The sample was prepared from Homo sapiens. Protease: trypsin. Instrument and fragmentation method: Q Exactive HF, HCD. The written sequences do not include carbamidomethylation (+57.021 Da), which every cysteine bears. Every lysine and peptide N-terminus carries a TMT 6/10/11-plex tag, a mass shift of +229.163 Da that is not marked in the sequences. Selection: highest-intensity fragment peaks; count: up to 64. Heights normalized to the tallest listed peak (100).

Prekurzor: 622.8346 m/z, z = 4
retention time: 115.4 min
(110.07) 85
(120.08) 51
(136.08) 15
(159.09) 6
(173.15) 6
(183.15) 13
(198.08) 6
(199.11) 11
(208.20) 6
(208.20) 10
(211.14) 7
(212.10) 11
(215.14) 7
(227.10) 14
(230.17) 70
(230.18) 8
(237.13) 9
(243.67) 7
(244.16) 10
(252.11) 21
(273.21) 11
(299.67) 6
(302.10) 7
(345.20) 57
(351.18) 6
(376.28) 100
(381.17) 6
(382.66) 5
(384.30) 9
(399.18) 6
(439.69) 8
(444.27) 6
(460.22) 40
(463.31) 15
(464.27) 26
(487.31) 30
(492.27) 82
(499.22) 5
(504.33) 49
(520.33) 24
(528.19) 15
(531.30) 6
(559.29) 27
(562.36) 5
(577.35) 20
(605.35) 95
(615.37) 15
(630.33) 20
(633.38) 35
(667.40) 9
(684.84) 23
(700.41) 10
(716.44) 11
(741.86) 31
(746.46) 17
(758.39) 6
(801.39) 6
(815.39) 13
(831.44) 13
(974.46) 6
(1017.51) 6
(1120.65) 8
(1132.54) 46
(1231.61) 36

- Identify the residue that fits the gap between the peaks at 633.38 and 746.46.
  For a gap of 113.08, the match is leucine or isoleucine (L/I), with residue mass 113.08.

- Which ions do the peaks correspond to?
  [(376.28, "y1+ +K"), (504.33, "y2+ +Q"), (633.38, "y3+ +E"), (746.46, "y4+ +L"), (1120.65, "y7+ +NFL"), (345.20, "b1+ +D"), (492.27, "b2+ +F"), (605.35, "b3+ +L"), (831.44, "b5+ +PE"), (1017.51, "b7+ +GE"), (1132.54, "b8+ +D"), (1231.61, "b9+ +V"), (684.84, "b10++ +H"), (741.86, "b11++ +N"), (815.39, "b12++ +F"), (487.31, "y2-NH3+"), (244.16, "y2-NH3++"), (615.37, "y3-H2O+"), (464.27, "a2+"), (577.35, "a3+"), (183.15, "internal LP-CO"), (199.11, "internal PE-CO"), (211.14, "internal LP"), (227.10, "internal PE"), (237.13, "internal VH"), (252.11, "internal HN"), (302.10, "internal GED"), (351.18, "internal VHN"), (399.18, "internal HNF"), (528.19, "internal PEGED"), (110.07, "H immonium"), (120.08, "F immonium"), (230.17, "tag ion")]

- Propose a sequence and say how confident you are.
  DFLPEGEDVHNFLLEQK (almost certain)

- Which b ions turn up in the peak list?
  b1, b2, b3, b5, b7, b8, b9, b10, b11 and b12.